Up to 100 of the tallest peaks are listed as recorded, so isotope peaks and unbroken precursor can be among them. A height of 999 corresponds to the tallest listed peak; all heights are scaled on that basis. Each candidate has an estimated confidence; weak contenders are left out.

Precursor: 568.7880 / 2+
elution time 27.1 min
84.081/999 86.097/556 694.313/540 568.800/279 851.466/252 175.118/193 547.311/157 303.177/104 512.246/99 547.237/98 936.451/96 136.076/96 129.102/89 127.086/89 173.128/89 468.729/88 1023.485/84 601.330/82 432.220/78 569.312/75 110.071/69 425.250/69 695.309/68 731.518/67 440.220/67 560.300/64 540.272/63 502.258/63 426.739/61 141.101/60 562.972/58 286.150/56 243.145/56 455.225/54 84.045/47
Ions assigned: 175.118 [y1 +R] | 303.177 [y2 +Q] | 432.220 [y3 +E] | 547.237 [y4 +D] | 694.313 [y5 +F] | 936.451 [y6 +K(gg)] | 468.729 [y6++] | 1023.485 [y7 +S] | 512.246 [y7++] | 286.150 [y2-NH3] | 425.250 [b3-H2O] | 173.128 [a2] | 84.045 [E-H2O immonium] | 86.097 [L/I immonium]
Rank 1: LSK(gg)FDEQR
Assignment confidence: 0.99
Close rivals: none close
Mods: a diglycine remnant of ubiquitin on K3
Mass error: -0.6 ppm
Explained intensity: 43%
Protein match: Aurora kinase A (Aurka, P97477)
Precursor neutral mass: 1135.561 Da

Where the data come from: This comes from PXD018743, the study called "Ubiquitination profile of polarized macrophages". Source species: Mus musculus. The sample: material: macrophages; treatment: lipopolysaccharide; extract: K-ε-GG ubiquitin remnant peptide enrichment. The digesting enzyme was trypsin. Data were collected with HCD fragmentation on Q Exactive.